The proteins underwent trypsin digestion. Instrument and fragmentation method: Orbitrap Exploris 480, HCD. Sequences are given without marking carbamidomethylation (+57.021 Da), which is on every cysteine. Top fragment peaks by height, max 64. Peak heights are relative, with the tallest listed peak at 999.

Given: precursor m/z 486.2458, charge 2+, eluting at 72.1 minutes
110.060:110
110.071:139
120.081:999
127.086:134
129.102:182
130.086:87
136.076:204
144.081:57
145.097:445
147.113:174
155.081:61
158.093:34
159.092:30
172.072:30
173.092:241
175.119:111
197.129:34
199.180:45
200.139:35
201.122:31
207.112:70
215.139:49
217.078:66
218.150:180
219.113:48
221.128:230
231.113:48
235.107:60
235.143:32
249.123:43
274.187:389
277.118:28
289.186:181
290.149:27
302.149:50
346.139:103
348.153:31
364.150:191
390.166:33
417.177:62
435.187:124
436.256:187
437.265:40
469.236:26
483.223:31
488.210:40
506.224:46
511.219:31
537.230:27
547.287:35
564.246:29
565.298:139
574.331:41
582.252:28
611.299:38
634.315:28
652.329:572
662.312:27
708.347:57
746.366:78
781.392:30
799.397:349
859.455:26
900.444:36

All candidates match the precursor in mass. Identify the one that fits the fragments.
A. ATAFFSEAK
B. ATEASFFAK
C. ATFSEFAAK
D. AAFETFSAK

Choice C, ATFSEFAAK.

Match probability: 99%
Matched peaks:
y1 147.113
y2 218.150
y3 289.186
y4 436.256
y5 565.298
y6 652.329
y7 799.397
y8 900.444
b2 173.092
y1-H2O 129.102
y1-NH3 130.086
y2-H2O 200.139
y2-NH3 201.122
y5-H2O 547.287
y6-H2O 634.315
y7-H2O 781.392
b2-H2O 155.081
b3-H2O 302.149
a2 145.097
int. FS-CO 207.112
int. FA 219.113
int. TF-CO 221.128
int. TF-H2O 231.113
int. FS 235.107
int. TF 249.123
int. EF 277.118
int. FAA 290.149
int. FSE-H2O 346.139
int. EFA 348.153
int. FSE 364.150
int. SEFA 435.187
int. FSEF 511.219
Imm-F 120.081